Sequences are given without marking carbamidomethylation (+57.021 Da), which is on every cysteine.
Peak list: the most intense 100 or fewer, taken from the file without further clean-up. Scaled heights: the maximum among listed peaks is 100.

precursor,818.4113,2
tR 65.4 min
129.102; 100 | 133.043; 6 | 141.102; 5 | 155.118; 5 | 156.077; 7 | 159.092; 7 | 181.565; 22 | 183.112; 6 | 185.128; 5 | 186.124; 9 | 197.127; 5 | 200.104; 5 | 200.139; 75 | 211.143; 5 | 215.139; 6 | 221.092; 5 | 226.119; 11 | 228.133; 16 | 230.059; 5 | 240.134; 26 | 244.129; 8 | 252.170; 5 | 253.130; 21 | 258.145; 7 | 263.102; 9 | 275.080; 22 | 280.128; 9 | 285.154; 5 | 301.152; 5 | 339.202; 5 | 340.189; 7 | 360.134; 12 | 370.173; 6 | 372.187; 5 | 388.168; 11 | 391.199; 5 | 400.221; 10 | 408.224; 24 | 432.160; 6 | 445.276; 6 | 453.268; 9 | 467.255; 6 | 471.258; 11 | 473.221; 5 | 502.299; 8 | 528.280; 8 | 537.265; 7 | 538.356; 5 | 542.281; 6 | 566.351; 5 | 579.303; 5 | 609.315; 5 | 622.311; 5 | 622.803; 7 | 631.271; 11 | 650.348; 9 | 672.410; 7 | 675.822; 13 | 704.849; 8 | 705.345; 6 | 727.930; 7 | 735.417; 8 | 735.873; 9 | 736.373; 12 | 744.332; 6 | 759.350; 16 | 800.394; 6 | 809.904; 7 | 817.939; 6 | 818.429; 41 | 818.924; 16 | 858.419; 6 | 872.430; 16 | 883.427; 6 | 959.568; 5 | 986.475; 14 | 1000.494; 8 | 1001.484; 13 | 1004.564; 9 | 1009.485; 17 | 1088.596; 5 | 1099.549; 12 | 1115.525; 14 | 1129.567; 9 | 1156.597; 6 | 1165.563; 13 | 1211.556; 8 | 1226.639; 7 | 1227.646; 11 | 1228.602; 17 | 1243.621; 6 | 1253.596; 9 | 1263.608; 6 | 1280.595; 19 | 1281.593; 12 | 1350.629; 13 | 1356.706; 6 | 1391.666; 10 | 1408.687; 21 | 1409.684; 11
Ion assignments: 280.128 [y2+]; 408.224 [y3+]; 537.265 [y4+]; 650.348 [y5+]; 1009.485 [y8+]; 1165.563 [y10+]; 1280.595 [y11+]; 1408.687 [y12+]; 704.849 [y12++]; 228.133 [b2+]; 471.258 [b4+]; 528.280 [b5+]; 858.419 [b8+]; 986.475 [b9+]; 1099.549 [b10+]; 1228.602 [b11+]; 1356.706 [b12+]; 735.873 [b13++]; 263.102 [y2-NH3+]; 391.199 [y3-NH3+]; 1391.666 [y12-NH3+]; 339.202 [b3-NH3+]; 1211.556 [b11-NH3+]; 200.139 [a2+]; 809.904 [p-NH3++]; 301.152 [internal-KDG]; 360.134 [internal-CAQ]; 372.187 [internal-EKN]; 388.168 [internal-GVCA]; 400.221 [internal-KDGV]; 473.221 [internal-CAQI]; 133.043 [imm C(cam)]; 705.345 [y12++ 13C]; 736.373 [b13++ 13C]; 1281.593 [y11+ 13C]; 1409.684 [y12+ 13C]
Top candidate: NIKDGVCAQIEKNF (99%)
Elemental formula: C70H114N20O23S
Calculated monoisotopic mass: 1634.8086 Da
Precursor error: -0.4 ppm
Intensity explained: 40%
Backbone bonds with an ion: 11 of 13
Protein: CaM kinase-like vesicle-associated protein (CAMKV, Q8NCB2)
Organism: Homo sapiens
Cleavage: one end was not made by the enzyme

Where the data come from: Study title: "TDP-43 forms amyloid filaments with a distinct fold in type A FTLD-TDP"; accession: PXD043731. The biological source of the sample is Homo sapiens. For digestion, chymotrypsin was used. Mass spectrometer Orbitrap Eclipse, fragmentation HCD.